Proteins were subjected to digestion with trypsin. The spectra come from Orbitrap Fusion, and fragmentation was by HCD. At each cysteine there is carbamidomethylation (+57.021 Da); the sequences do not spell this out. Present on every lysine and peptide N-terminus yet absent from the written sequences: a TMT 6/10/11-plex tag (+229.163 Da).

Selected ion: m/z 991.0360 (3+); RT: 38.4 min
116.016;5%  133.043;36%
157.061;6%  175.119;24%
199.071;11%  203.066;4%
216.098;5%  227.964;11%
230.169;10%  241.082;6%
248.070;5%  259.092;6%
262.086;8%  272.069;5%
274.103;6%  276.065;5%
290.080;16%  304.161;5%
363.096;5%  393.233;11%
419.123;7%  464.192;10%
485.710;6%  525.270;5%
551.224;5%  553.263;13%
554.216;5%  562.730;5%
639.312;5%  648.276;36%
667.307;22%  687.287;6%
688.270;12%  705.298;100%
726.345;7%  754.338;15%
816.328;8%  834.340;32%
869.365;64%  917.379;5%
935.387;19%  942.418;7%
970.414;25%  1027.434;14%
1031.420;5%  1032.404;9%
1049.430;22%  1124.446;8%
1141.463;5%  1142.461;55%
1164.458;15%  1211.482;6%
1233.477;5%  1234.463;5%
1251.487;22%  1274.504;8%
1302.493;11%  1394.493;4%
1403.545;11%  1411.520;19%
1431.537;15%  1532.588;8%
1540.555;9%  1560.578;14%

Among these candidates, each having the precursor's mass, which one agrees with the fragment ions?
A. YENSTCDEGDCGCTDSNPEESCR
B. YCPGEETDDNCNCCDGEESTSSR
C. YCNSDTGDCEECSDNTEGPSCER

Select C (YCNSDTGDCEECSDNTEGPSCER). The b and y ions that match come to 5 for A, 3 for B and 24 for C.

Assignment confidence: 99%
What each peak is:
133.043	C(cam) immonium
175.119	y(1)
203.066	SD internal
216.098	NT internal
230.169	cleaved tag
241.082	EE-18 internal
248.070	CS internal
259.092	EE internal
262.086	CE-28 internal
272.069	CE-18 internal
274.103	DTG internal
276.065	DC internal
290.080	CE internal
304.161	y(2)
363.096	CSD internal
393.233	b(1)
419.123	CEE internal
464.192	y(3)
525.270	a(2)
551.224	y(4)
553.263	b(2)
639.312	a(3)
648.276	y(5)
667.307	b(3)
687.287	y(6)-18
688.270	y(6)-17
705.298	y(6)
726.345	a(4)
754.338	b(4)
816.328	y(7)-18
834.340	y(7)
869.365	b(5)
917.379	y(8)-18
935.387	y(8)
942.418	a(6)
970.414	b(6)
1027.434	b(7)
1031.420	y(9)-18
1032.404	y(9)-17
1049.430	y(9)
1124.446	b(8)-18
1142.461	b(8)
1164.458	y(10)
1233.477	y(11)-18
1234.463	y(11)-17
1251.487	y(11)
1274.504	a(9)
1302.493	b(9)
1394.493	y(12)-17
1403.545	a(10)
1411.520	y(12)
1431.537	b(10)
1532.588	a(11)
1540.555	y(13)
1560.578	b(11)